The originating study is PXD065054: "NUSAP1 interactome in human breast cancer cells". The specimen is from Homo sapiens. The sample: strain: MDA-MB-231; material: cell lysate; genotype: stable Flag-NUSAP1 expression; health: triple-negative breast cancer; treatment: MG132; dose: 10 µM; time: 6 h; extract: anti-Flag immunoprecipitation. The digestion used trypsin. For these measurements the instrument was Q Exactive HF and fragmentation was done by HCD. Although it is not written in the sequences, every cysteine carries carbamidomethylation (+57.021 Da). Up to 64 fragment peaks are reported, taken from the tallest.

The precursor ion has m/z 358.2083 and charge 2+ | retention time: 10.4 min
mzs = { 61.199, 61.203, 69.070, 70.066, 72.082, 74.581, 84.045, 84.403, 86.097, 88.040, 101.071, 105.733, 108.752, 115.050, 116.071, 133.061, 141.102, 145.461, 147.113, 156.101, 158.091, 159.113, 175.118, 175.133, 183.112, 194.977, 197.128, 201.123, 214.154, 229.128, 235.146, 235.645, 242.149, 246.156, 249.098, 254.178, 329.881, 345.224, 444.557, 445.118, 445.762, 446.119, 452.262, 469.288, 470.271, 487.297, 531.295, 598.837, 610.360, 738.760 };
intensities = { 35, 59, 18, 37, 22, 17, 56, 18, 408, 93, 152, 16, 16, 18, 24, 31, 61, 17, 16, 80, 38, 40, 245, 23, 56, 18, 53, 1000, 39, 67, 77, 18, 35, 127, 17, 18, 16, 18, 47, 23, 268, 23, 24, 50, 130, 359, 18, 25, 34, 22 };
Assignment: AIVDAAR, low, 40%; alternatively LAGEVAR, very low, 20%; alternatively DIGAIAR, very low, 10%
Precursor neutral mass: 714.402 Da
Fragment annotation (best match): imm(L/I) 86.097, y1+ 175.118, y2+ 246.156, imm(D) 88.040, y2-NH3+ 229.128, y1-NH3+ 158.091, imm(V) 72.082, y5+ 531.295